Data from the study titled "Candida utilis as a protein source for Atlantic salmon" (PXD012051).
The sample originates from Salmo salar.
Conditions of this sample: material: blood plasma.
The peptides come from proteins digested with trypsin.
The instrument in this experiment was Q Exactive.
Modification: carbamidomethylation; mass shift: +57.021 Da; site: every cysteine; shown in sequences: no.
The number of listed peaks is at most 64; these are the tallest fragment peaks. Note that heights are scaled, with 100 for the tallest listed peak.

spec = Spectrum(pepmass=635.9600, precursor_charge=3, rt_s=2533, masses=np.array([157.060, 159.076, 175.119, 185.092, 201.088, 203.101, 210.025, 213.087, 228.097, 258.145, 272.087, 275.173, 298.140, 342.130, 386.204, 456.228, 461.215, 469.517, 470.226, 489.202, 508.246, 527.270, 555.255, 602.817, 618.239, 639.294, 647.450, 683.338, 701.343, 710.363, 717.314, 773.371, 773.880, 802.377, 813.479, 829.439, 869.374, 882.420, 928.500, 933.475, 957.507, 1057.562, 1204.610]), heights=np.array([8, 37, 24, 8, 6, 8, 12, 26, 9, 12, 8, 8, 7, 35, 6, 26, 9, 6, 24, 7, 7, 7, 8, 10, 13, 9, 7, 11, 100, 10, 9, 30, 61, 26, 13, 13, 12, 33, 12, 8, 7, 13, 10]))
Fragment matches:
701.34 → y6
159.08 → b2
342.13 → internal PDE
773.37 → y13++
829.44 → y7
1057.56 → y9
618.24 → internal PDEFE
258.15 → y2-NH3
928.50 → y8
683.34 → y6-H2O
602.82 → y10++
1204.61 → y10
228.10 → b3-H2O
275.17 → y2
298.14 → internal PAE
386.20 → y3-H2O
Possible identities:
1. ASSDPDEFEVKPAEEQK (near certain)
Modified residues: none; Elemental formula: C81H124N20O33; Calculated mass: 1904.8640 Da; Precursor mass error: -3.0 ppm; Intensity explained: 46%; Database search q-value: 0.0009; Precursor neutral mass: 1904.858 Da; Order taken from the database: A1-S2, S3-D4, P5-E7, P12-E15, Q16-K17